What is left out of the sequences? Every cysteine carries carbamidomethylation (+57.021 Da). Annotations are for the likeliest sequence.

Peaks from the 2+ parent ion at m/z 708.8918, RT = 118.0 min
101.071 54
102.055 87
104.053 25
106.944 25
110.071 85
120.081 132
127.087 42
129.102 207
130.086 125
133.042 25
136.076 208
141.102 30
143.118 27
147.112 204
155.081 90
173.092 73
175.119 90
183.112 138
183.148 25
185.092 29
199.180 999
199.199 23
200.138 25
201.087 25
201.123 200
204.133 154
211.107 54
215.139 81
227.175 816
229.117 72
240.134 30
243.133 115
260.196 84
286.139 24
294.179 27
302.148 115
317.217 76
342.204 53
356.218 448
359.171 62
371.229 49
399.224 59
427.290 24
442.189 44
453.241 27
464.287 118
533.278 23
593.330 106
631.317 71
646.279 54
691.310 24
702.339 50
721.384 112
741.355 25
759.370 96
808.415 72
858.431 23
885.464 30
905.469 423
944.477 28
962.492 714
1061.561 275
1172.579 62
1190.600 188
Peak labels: imm(E) = 102.055 | imm(F) = 120.081 | int GP-CO = 127.087 | y1-H2O = 129.102 | y1-NH3 = 130.086 | y1 = 147.112 | int GP = 155.081 | int AQ(+0.98)-CO = 173.092 | int PS = 185.092 | a2 = 199.180 | int AQ(+0.98) = 201.087 | int EV-CO = 201.123 | y2 = 204.133 | int EV-H2O = 211.107 | int IE-CO = 215.139 | b2 = 227.175 | int EV = 229.117 | int IE = 243.133 | int EVG = 286.139 | y3 = 317.217 | int IEV = 342.204 | b3 = 356.218 | int IEVG = 399.224 | int PSGAQ(+0.98) = 442.189 | y9(2+) = 453.241 | y4 = 464.287 | y5 = 593.330 | y7 = 721.384 | y8 = 808.415 | y9 = 905.469 | y10-H2O = 944.477 | y10 = 962.492 | y11 = 1061.561 | y12-H2O = 1172.579 | y12 = 1190.600
Rank 1: LIEVGPSGAQ(+0.98)FLGK
How sure: confident
Theoretical neutral mass: 1415.7660 Da | Bonds covered: 11 of 13 | Protein's organism: Mus musculus | Precursor neutral mass: 1415.769 Da | Order not shown by the fragments: G8-A9

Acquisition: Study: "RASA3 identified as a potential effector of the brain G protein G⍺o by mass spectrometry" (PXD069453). Biological source: Mus musculus. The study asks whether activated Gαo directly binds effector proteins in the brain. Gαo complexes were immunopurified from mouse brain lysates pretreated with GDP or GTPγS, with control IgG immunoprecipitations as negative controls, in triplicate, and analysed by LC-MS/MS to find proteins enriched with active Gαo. The sample: material: whole brain lysate immunoprecipitate; treatment: anti-Gαo IP, GDP; dose: 100 µM nucleotide; extract: gel plug in-gel tryptic digest. Cleavage enzyme: trypsin. The spectra come from Q Exactive Plus, and fragmentation was by HCD.